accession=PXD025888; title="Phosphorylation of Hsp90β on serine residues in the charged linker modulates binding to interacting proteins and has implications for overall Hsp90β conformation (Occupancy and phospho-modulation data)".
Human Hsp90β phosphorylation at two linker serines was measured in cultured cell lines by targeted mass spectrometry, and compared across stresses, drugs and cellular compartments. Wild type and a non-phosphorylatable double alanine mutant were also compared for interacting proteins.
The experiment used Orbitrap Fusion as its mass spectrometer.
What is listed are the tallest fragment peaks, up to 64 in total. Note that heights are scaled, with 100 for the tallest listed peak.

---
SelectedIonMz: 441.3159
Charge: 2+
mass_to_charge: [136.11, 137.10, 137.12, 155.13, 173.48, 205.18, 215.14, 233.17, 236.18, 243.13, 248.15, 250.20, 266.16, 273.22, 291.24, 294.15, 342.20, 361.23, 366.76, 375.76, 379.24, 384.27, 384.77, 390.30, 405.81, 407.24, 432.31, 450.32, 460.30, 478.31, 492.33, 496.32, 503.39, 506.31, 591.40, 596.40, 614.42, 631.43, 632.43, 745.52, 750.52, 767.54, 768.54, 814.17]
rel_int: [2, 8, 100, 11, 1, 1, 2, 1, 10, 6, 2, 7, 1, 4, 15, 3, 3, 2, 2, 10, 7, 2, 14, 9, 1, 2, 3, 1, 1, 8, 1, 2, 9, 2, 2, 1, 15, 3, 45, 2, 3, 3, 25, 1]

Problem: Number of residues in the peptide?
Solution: 7 residues long.

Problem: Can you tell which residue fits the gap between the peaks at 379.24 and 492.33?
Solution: The match is leucine or isoleucine (L/I): gap 113.09, residue mass 113.08.

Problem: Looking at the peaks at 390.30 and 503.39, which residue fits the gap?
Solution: The gap comes to 113.09. The residue that fits is leucine or isoleucine (L/I), residue mass 113.08.

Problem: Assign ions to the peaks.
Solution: 137.12 [y1-H2O] | 155.13 [y1] | 215.14 [internal EI-CO] | 233.17 [b2-NH3] | 236.18 [internal VK[Label:13C(6)15N(2)]] | 243.13 [internal EI] | 248.15 [internal K[Label:13C(6)15N(2)]E-H2O] | 250.20 [b2] | 266.16 [internal K[Label:13C(6)15N(2)]E] | 273.22 [y2-H2O] | 291.24 [y2] | 342.20 [internal EIV] | 361.23 [b3-H2O] | 375.76 [y6-H2O(2+)] | 379.24 [b3] | 384.77 [y6(2+)] | 390.30 [y3] | 432.31 [precursor-H2O(2+)] | 478.31 [internal K[Label:13C(6)15N(2)]EIV] | 492.33 [b4] | 503.39 [y4] | 591.40 [b5] | 614.42 [y5-H2O] | 632.43 [y5] | 750.52 [y6-H2O] | 768.54 [y6]

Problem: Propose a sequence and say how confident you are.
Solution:
- IK[Label:13C(6)15N(2)]EIVK[Label:13C(6)15N(2)]K[Label:13C(6)15N(2)]: firm

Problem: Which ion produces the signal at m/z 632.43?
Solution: At m/z 632.43 the ion is y5, which denotes the last 5 residues (EIVKK), charge 1+.

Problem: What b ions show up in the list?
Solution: b2, b3, b4 and b5.